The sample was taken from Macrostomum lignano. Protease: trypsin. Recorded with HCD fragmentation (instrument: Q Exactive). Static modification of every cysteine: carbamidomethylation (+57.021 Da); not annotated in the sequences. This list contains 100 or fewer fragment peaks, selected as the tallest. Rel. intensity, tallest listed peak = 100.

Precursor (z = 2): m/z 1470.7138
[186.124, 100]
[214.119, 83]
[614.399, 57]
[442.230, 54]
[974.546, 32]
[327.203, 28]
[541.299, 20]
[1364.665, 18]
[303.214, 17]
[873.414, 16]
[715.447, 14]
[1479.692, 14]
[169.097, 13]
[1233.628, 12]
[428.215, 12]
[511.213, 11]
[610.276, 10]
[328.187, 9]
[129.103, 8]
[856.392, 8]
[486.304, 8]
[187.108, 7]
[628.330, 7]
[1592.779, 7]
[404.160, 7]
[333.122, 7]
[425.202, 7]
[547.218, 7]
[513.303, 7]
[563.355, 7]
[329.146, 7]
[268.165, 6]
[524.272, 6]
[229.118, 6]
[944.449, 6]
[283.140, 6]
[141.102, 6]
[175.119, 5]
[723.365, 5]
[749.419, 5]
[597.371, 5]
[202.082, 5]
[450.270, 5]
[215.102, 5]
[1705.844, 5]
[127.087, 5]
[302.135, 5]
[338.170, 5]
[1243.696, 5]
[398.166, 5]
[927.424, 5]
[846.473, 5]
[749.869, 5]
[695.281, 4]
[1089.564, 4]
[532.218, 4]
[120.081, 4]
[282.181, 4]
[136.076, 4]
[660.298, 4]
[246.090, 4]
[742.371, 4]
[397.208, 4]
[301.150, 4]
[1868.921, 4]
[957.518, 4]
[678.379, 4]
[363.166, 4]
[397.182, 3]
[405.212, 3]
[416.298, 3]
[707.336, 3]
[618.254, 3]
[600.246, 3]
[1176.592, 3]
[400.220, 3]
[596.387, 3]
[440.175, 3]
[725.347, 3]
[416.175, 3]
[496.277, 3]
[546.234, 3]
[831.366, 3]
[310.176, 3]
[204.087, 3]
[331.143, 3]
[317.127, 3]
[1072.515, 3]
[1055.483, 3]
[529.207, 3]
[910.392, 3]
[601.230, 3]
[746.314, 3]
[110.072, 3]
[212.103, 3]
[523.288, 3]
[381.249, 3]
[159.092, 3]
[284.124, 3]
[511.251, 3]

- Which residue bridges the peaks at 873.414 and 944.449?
  The match is alanine (A): gap 71.035, residue mass 71.037.

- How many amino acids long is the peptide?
  It contains 26 residues.

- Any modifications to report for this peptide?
  No, nothing to report.

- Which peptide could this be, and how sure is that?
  {"NVIDVSNMAQYLIDMGSDQMTPTIRK": 0.99}

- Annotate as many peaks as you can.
    129.103 y1-H2O+
  136.076 Imm-Y
  169.097 int. VS-H2O
  186.124 a2+
  187.108 int. VS
  202.082 int. SN
  214.119 b2+
  215.102 int. DV
  229.118 int. ID
  246.090 int. NM
  283.140 int. VSN-H2O
  284.124 int. DVS-H2O
  301.150 int. VSN
  302.135 int. DVS
  303.214 y2+
  310.176 b3-NH3+
  317.127 int. NMA
  327.203 b3+
  328.187 int. VID
  331.143 int. MAQ
  333.122 int. SNM
  363.166 int. AQY
  404.160 int. SNMA
  405.212 int. QYL
  416.175 int. DVSN
  416.298 y3+
  425.202 b4-NH3+
  442.230 b4+
  513.303 a5+
  523.288 b5-H2O+
  524.272 b5-NH3+
  541.299 b5+
  596.387 y5-H2O+
  597.371 y5-NH3+
  614.399 y5+
  628.330 b6+
  715.447 y6+
  725.347 b7-NH3+
  742.371 b7+
  856.392 b8-NH3+
  873.414 b8+
  927.424 b9-NH3+
  944.449 b9+
  957.518 y8-NH3+
  974.546 y8+
  1055.483 b10-NH3+
  1072.515 b10+
  1089.564 y9+
  1233.628 y11+
  1364.665 y12+
  1479.692 y13+
  1592.779 y14+
  1868.921 y16+

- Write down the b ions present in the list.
  b2, b3, b4, b5, b6, b7, b8, b9 and b10.